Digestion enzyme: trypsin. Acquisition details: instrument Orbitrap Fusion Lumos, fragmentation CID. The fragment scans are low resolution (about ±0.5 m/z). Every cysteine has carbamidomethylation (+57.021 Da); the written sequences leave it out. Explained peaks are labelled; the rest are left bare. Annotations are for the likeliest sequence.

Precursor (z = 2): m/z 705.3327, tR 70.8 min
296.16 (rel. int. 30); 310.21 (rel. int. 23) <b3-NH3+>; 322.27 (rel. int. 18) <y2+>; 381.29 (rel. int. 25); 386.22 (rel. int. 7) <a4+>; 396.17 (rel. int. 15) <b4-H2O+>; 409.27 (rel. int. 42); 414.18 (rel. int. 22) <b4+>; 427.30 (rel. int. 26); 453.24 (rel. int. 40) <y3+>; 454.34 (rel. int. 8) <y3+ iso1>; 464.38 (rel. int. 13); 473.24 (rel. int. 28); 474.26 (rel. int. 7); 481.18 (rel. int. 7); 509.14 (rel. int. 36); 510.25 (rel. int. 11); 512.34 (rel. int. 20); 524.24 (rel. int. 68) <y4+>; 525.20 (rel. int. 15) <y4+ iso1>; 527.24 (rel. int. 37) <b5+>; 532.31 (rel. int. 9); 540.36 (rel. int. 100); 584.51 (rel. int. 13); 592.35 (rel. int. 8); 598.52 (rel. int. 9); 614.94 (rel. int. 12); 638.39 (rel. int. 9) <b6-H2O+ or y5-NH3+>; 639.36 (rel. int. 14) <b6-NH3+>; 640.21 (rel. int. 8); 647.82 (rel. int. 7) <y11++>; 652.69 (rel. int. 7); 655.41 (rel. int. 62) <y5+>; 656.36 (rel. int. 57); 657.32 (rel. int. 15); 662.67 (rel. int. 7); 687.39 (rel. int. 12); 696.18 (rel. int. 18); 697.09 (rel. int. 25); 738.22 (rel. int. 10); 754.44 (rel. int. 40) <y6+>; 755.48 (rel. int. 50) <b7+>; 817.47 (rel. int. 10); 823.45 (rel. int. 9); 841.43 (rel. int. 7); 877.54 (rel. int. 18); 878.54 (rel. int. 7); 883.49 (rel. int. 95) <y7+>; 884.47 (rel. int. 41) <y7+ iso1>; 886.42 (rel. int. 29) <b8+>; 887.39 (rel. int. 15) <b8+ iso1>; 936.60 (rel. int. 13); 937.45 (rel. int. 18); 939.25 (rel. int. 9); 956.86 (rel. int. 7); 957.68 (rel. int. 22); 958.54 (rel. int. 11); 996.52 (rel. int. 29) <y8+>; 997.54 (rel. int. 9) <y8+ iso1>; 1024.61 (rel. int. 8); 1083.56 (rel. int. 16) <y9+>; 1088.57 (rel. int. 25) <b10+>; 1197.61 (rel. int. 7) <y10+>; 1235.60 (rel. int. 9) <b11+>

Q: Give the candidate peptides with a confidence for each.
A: DPNSLEVMAMFR (0.99)

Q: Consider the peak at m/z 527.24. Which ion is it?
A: Assignment for m/z 527.24: b5+, i.e. the first 5 residues (DPNSL), charge 1+.

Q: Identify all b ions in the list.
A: b4, b5, b7, b8, b10 and b11.

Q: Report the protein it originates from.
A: Hypoxanthine phosphoribosyltransferase (H641_05175, U1GFA0), residues 123 to 134.

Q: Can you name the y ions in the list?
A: y2, y3, y4, y5, y6, y7, y8, y9, y10 and y11.